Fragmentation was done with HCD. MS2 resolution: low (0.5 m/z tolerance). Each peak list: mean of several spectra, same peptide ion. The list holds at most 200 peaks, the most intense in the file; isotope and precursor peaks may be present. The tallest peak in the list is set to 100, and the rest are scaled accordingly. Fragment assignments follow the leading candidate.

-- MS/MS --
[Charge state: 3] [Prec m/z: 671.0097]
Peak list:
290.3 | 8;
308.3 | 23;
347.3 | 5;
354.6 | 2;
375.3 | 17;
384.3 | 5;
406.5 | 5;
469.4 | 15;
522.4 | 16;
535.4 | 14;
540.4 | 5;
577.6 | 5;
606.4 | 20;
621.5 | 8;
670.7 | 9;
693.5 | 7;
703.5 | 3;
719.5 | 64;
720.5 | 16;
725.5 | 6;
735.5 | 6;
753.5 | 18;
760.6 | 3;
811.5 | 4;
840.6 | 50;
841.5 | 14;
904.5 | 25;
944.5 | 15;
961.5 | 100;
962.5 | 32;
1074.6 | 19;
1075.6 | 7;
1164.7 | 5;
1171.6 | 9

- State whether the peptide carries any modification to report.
  No modifications to list.

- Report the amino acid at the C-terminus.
  Arginine (R).

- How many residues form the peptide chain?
  Residues: 19.

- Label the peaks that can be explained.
  375.3 y3 +AER, 719.5 y6 +SWA, 904.5 y8 +GQ, 961.5 y9 +G, 1074.6 y10 +L, 1171.6 y11 +P, 703.5 y13++ +FS, 308.3 b3 +GIH, 535.4 b5 +VQ, 606.4 b6 +A, 753.5 b7 +F, 840.6 b8 +S, 469.4 b9++ +P, 1164.7 b12 +LGG, 944.5 y9-NH3, 577.6 y11-H2O++, 290.3 b3-H2O, 735.5 b7-H2O, 725.5 a7, 720.5 y6 isotope, 841.5 b8 isotope, 962.5 y9 isotope, 1075.6 y10 isotope

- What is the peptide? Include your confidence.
  1. GIHVQAFSPLGGQSWAAER - 0.99